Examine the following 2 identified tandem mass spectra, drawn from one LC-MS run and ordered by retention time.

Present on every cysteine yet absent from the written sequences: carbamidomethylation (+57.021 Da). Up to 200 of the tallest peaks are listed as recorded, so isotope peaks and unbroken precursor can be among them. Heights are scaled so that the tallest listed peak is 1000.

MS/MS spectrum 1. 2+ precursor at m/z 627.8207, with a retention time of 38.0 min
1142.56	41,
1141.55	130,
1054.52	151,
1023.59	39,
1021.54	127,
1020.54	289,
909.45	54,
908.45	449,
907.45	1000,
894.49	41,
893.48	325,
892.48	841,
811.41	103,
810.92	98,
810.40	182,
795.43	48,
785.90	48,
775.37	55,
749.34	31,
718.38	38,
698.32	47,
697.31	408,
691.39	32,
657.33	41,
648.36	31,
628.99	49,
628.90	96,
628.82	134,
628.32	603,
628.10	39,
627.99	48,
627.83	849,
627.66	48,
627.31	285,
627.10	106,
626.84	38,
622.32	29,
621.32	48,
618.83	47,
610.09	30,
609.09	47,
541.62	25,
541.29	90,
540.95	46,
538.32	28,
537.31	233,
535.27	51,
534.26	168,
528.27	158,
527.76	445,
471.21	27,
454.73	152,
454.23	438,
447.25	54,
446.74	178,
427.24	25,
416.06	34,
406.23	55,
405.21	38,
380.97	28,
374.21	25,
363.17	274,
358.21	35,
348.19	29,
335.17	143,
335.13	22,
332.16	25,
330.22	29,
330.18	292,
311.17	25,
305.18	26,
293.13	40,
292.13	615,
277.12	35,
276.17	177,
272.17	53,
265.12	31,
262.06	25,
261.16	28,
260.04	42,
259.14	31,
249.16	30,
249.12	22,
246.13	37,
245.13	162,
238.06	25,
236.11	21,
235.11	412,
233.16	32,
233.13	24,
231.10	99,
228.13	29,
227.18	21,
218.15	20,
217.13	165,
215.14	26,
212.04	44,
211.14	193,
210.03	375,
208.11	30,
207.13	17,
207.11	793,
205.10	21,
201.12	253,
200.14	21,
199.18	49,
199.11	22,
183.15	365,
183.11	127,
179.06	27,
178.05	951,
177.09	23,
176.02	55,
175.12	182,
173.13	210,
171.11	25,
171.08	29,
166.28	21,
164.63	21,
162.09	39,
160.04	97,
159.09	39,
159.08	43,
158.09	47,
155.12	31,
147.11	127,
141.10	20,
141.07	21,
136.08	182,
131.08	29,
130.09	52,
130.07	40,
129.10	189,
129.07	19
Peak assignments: {"147.11": "y1", "218.15": "y2", "305.18": "y3", "406.23": "y4", "535.27": "y5", "648.36": "y6", "795.43": "y7", "892.48": "y8", "446.74": "y8 2+", "1020.54": "y10", "235.11": "b2", "292.13": "b3", "363.17": "b4", "129.10": "y1-H2O", "130.09": "y1-NH3", "200.14": "y2-H2O", "201.12": "y2-NH3", "207.11": "a2", "335.17": "a4", "627.83": "precursor 2+", "358.21": "internal-PFL", "208.11": "a2 iso1", "236.11": "b2 iso1", "293.13": "b3 iso1", "447.25": "y8 2+ iso1", "628.32": "precursor 2+ iso1", "628.82": "precursor 2+ iso2", "893.48": "y8 iso1", "1021.54": "y10 iso1"}
Proposed peptide: SFGAPFLETSAK
Confidence: 98%
Close rivals: none found
Theoretical neutral mass: 1253.6292 Da
Mass error: -1.9 ppm
Intensity explained: 38%
Another precursor seems to contribute: ISFPIYEETR/2 at m/z 627.82, with y1 175.12, y2 276.17, b3 348.19, y3 405.21, y4 534.26, y5 697.31, y6 810.40, y7 907.45, y8 1054.52, y9 1141.55

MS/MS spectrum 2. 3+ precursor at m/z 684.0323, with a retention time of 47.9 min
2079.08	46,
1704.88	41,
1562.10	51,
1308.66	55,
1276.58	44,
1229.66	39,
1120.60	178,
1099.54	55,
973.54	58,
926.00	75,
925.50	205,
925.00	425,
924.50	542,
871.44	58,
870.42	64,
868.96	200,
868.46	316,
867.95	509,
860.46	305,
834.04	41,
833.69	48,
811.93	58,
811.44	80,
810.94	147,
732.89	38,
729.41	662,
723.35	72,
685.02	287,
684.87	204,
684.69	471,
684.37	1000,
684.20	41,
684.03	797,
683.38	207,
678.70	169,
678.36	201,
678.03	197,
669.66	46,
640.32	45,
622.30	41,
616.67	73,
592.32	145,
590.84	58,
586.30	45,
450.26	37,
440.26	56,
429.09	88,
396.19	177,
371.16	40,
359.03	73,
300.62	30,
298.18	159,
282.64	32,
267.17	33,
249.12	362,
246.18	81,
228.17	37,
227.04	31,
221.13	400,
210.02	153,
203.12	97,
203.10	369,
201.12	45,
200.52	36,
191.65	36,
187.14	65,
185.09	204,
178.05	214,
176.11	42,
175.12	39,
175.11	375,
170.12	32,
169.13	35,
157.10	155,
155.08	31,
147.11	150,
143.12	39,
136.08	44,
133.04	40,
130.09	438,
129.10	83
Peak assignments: {"147.11": "y1", "246.18": "y2", "592.32": "y5", "723.35": "y6", "870.42": "y7", "1308.66": "y11", "732.89": "y12 2+", "810.94": "y14 2+", "867.95": "y15 2+", "924.50": "y16 2+", "616.67": "y16 3+", "203.10": "b2", "590.84": "b11 2+", "129.10": "y1-H2O", "130.09": "y1-NH3", "228.17": "y2-H2O", "185.09": "b2-H2O", "298.18": "b3-H2O", "175.11": "a2", "678.03": "precursor-H2O 3+", "684.03": "precursor 3+", "157.10": "internal-GV", "133.04": "imm(C(cam))", "678.36": "precursor-H2O 3+ iso1", "678.70": "precursor-H2O 3+ iso2", "684.37": "precursor 3+ iso1", "811.44": "y14 2+ iso1", "868.46": "y15 2+ iso1", "868.96": "y15 2+ iso2", "925.00": "y16 2+ iso1", "925.50": "y16 2+ iso2", "926.00": "y16 2+ iso3"}
Proposed peptide: TTLNGVRPIEVFMCSVVK
Confidence: 99%
Close rivals: none found
Theoretical neutral mass: 2049.0751 Da
Mass error: -0.0 ppm
Intensity explained: 58%
Another precursor seems to contribute: TFFLMPGESLVK/2 at m/z 684.86, with b2 249.12, b3 396.19, y7 729.41, y8 860.46, y9 973.54, y10 1120.60

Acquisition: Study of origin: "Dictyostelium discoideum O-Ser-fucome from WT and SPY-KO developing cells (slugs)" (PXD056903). Organism: Dictyostelium discoideum. Experimental condition: strain: AX3; genotype: wild type; treatment: immunoprecipitation with anti-O-Ser-fucose antibody; extract: anti-FOS immunoprecipitate. The protein sample was treated with trypsin for digestion. Fragment spectra were generated by HCD and measured on Q Exactive Plus.